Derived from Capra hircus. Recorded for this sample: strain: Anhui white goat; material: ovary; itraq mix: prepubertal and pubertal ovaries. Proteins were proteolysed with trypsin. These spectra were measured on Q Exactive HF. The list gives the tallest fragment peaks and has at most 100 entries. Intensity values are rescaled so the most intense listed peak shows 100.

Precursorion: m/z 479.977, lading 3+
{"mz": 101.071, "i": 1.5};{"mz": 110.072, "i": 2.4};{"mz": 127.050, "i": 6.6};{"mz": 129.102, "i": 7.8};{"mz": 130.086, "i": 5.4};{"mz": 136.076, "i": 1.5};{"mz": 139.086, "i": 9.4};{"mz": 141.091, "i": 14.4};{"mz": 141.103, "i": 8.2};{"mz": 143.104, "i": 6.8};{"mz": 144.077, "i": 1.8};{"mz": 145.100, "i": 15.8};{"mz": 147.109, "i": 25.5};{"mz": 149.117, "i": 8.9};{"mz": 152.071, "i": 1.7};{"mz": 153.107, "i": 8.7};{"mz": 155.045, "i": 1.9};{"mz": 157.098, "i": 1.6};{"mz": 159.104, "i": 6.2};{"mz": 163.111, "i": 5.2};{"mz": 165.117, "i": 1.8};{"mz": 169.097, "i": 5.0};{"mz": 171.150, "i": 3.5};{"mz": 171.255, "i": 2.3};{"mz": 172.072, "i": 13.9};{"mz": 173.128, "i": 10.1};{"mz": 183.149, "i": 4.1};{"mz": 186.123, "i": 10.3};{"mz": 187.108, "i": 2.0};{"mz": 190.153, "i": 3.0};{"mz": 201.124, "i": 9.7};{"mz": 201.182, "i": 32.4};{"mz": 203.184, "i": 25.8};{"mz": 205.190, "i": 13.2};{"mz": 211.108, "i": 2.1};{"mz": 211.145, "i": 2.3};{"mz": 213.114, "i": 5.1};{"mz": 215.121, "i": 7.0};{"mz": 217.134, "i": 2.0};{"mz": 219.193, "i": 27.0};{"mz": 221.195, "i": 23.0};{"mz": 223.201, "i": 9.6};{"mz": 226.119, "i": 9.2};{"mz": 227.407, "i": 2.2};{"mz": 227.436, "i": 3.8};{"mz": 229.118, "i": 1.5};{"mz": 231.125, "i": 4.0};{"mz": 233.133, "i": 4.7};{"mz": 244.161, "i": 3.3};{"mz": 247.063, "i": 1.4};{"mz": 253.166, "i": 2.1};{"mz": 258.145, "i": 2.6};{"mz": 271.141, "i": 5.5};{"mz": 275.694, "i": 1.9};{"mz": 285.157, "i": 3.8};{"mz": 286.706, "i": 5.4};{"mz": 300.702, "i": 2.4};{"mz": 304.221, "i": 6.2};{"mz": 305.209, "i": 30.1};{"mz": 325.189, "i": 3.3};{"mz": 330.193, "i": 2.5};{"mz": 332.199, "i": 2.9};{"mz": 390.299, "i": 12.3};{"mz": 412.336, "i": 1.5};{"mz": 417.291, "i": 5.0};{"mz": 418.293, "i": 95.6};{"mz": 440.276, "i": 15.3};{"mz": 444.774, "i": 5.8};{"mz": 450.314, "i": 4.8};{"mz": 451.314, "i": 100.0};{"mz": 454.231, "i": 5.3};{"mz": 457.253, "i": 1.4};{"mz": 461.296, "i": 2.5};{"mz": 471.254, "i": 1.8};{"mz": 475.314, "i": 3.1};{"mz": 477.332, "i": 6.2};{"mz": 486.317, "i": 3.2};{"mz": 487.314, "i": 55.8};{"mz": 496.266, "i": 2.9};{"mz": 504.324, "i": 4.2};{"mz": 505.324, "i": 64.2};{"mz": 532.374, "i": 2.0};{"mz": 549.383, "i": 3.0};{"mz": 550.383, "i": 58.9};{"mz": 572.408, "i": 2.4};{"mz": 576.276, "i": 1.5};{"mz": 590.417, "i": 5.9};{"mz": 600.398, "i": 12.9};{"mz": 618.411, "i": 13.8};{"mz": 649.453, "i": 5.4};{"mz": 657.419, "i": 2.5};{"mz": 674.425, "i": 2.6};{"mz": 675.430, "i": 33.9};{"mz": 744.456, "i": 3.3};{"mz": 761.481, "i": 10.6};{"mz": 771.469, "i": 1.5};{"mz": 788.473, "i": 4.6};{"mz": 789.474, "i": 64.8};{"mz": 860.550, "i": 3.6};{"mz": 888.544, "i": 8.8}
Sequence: (itraq8)-ISIGNVVK(itraq8), secure
Elemental formula: C51[13C]14H116N16[15N]2O17
Explained intensity: 58%
Cleavages seen: 7 of 7
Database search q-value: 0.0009
Neutral mass: 1436.909 Da
Marked peaks: 451.31 [y1] | 550.38 [y2] | 275.69 [y2^2] | 649.45 [y3] | 418.29 [b1] | 505.32 [b2] | 618.41 [b3] | 675.43 [b4] | 789.47 [b5] | 888.54 [b6] | 532.37 [y2-18] | 487.31 [b2-18] | 600.40 [b3-18] | 657.42 [b4-18] | 771.47 [b5-18] | 390.30 [a1] | 477.33 [a2] | 590.42 [a3] | 761.48 [a5] | 860.55 [a6] | 144.08 [internal GN-28] | 172.07 [internal GN] | 173.13 [internal SI-28] | 201.12 [internal SI] | 258.15 [internal SIG] | 305.21 [cleaved tag]